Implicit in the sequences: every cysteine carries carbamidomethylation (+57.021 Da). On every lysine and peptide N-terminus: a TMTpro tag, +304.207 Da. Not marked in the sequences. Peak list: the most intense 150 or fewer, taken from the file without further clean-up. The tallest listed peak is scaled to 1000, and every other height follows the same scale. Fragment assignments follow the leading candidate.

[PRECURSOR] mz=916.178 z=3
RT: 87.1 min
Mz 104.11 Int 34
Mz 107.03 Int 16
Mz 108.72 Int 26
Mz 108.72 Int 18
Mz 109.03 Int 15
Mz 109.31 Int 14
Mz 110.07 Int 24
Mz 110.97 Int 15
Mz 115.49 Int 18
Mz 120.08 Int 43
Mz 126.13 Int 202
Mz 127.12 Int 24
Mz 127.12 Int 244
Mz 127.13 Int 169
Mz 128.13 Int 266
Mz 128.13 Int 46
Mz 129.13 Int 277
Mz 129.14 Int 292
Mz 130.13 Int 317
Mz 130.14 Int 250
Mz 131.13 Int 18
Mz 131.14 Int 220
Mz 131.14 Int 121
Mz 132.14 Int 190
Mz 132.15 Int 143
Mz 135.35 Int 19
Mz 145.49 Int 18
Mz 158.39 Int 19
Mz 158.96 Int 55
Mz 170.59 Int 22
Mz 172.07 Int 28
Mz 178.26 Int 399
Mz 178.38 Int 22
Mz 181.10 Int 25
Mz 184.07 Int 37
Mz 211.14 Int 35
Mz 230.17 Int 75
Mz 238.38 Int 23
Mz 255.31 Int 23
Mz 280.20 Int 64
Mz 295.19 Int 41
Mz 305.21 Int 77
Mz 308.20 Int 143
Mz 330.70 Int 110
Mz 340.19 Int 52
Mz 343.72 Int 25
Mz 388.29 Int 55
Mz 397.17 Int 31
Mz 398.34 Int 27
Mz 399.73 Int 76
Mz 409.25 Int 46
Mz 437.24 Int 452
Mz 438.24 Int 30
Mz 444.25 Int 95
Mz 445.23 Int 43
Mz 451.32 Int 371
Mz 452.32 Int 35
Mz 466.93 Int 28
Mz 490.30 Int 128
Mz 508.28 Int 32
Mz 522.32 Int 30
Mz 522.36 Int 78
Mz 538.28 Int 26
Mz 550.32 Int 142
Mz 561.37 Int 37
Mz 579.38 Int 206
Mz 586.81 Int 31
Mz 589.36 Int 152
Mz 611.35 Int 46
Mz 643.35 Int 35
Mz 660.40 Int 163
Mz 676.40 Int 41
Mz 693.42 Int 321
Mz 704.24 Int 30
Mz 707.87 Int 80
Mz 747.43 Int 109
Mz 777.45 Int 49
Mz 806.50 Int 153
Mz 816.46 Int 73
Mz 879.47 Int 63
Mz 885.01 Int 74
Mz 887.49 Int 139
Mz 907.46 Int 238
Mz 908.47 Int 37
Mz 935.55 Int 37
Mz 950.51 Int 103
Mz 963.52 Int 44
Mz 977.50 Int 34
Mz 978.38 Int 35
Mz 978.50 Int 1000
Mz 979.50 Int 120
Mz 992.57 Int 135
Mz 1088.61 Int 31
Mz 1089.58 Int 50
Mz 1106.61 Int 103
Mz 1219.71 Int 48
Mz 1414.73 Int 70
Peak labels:
m/z 451.32: y1
m/z 522.36: y2
m/z 579.38: y3
m/z 693.42: y4
m/z 806.50: y5
m/z 935.55: y6
m/z 992.57: y7
m/z 1106.61: y8
m/z 1219.71: y9
m/z 885.01: y14++
m/z 490.30: b2
m/z 589.36: b3
m/z 660.40: b4
m/z 747.43: b5
m/z 907.46: b6
m/z 978.50: b7
m/z 1414.73: b11
m/z 676.40: y4-NH3
m/z 1088.61: y8-H2O
m/z 1089.58: y8-NH3
m/z 561.37: a3
m/z 879.47: a6
m/z 172.07: internal NG
m/z 211.14: internal PL
m/z 308.20: internal PPL
m/z 340.19: internal PLE
m/z 437.24: internal PPLE
m/z 550.32: internal PPLEI
m/z 305.21: intact tag
m/z 126.13: tag reporter
m/z 127.12: tag reporter
m/z 127.12: tag reporter
m/z 127.13: tag reporter
m/z 128.13: tag reporter
m/z 128.13: tag reporter
m/z 129.13: tag reporter
m/z 129.14: tag reporter
m/z 130.13: tag reporter
m/z 130.14: tag reporter
m/z 131.13: tag reporter
m/z 131.14: tag reporter
m/z 131.14: tag reporter
m/z 132.14: tag reporter
m/z 132.15: tag reporter
m/z 438.24: internal PPLE iso1
m/z 452.32: y1 iso1
m/z 908.47: b6 iso1
m/z 979.50: b7 iso1
Sequence: GQVASCAPPLEILNGEINGAK 99%
Chemical formula: C107[13C]14H202N28[15N]4O37S | Intensity explained: 76% | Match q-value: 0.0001 | Protein match: Complement factor H (Cfh, P06909) | Residues: 624-644 | Neutral mass: 2745.512 Da | Order not fixed by the main ion series: G1-Q2, P8-E11

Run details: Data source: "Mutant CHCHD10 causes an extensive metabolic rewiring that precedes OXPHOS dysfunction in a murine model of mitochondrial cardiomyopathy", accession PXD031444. Sample source (organism): Mus musculus. Sample details: material: heart. Proteolytic enzyme: trypsin. Recorded with HCD fragmentation (instrument: Orbitrap Fusion Lumos).